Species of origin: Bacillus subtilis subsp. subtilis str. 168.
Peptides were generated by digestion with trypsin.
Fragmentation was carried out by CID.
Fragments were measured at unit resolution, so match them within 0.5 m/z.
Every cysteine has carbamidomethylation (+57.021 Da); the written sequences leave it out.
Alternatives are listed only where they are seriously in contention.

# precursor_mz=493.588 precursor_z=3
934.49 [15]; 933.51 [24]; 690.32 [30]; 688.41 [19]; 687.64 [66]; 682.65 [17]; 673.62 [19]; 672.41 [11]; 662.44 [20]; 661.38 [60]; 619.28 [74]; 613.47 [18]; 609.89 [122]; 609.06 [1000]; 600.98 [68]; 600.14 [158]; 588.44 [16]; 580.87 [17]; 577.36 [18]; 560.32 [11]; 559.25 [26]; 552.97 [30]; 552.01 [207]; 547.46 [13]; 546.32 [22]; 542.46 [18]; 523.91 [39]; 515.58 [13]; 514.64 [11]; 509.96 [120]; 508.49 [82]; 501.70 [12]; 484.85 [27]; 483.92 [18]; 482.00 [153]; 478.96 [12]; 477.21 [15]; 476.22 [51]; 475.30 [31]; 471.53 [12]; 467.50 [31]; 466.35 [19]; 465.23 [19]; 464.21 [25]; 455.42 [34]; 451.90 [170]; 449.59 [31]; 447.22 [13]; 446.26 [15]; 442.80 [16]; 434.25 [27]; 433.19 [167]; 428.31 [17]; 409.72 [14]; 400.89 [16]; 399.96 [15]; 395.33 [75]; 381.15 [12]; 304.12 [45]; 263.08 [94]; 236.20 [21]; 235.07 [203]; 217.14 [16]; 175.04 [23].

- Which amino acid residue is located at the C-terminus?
  R (arginine).

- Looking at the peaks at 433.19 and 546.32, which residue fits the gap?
  The interval measures 113.13 and matches leucine or isoleucine (L/I), residue mass 113.08.

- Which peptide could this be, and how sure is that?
  DFNSILKDIEER
Confidence: very high

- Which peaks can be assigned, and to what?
  175.04 -> y1, 304.12 -> y2, 433.19 -> y3, 546.32 -> y4, 661.38 -> y5, 395.33 -> y6^2+, 451.90 -> y7^2+, 508.49 -> y8^2+, 552.01 -> y9^2+, 609.06 -> y10^2+, 263.08 -> b2, 464.21 -> b4, 690.32 -> b6, 933.51 -> b8, 467.50 -> b8^2+, 523.91 -> b9^2+, 559.25 -> b5-H2O, 235.07 -> a2, 600.14 -> y10-H2O^2+ or y10-NH3^2+, 434.25 -> y3 13C, 560.32 -> b5-H2O 13C, 662.44 -> y5 13C, 934.49 -> b8 13C

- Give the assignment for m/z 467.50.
  m/z 467.50 is assigned as b8^2+, that is, the first 8 residues (DFNSILKD), charge 2+.

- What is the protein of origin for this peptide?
  Enoyl-[acyl-carrier-protein] reductase [NADH] FabI (fabI, P54616), residues 204 to 215.

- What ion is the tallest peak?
  Peak at m/z 609.06, assigned y10^2+: the last 10 residues (NSILKDIEER), charge 2+.